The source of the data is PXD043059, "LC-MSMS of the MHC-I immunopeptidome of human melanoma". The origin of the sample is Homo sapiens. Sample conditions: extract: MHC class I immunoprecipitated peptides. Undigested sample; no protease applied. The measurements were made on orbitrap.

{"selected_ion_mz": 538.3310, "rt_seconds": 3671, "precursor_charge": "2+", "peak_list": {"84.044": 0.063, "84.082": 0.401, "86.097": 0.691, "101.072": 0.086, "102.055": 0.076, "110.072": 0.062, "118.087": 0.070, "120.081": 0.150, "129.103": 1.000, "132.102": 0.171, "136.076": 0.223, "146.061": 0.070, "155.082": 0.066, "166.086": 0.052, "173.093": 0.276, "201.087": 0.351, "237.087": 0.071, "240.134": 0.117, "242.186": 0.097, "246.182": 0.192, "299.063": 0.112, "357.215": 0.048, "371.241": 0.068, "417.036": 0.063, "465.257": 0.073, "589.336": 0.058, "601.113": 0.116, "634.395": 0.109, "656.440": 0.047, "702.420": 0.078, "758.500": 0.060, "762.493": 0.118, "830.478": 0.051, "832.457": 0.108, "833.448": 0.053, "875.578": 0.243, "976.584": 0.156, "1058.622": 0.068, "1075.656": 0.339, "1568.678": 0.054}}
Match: AELKFLQKV
Probability correct: 99%
Modified residues: none | Elemental formula: C51H86N12O13 | Calculated mass: 1074.6437 Da | Mass error: +3.5 ppm | Matched intensity: 54% | Backbone bonds with an ion: 7 of 8 | Organism: Homo sapiens | Neutral mass: 1074.647 Da
Labelled peaks: 118.087 is y(1), 246.182 is y(2), 634.395 is y(5), 762.493 is y(6), 875.578 is y(7), 201.087 is b(2), 589.336 is b(5), 702.420 is b(6), 830.478 is b(7), 357.215 is y(3)-NH3, 173.093 is a(2), 1075.656 is parent, 84.044 is immonium E-H2O, 84.082 is immonium K-NH3, 86.097 is immonium L/I, 101.072 is immonium Q, 102.055 is immonium E, 120.081 is immonium F